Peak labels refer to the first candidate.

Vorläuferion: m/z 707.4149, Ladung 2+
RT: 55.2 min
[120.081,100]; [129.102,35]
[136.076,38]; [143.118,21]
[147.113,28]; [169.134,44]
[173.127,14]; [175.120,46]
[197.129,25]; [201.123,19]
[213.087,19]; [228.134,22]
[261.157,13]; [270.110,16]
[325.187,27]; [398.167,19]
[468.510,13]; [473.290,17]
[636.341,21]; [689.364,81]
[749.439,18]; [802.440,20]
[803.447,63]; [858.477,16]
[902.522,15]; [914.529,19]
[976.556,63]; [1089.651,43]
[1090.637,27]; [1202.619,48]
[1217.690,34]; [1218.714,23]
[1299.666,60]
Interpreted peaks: 136.076 Imm-Y | 169.134 a2 | 175.120 y1 | 197.129 b2 | 325.187 b3 | 473.290 y4 | 636.341 y5 | 749.439 y6 | 976.556 y8 | 1089.651 y9 | 1217.690 y10
Suggested sequence: PVQLNLLYVQAR, probability 0.99
Mods: none | Chemical formula: C65H108N18O17 | Theoretical neutral mass: 1412.8140 Da | Precursor mass error: +0.9 ppm | Share of listed intensity explained: 35% | Residues whose order the peaks leave open: P1-V2, N5-L6, V9-A11

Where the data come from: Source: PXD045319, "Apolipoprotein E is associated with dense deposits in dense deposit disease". Taxonomy: Homo sapiens. Conditions of this sample: material: laser-microdissected glomeruli (FFPE kidney biopsy). The proteins had been digested by trypsin.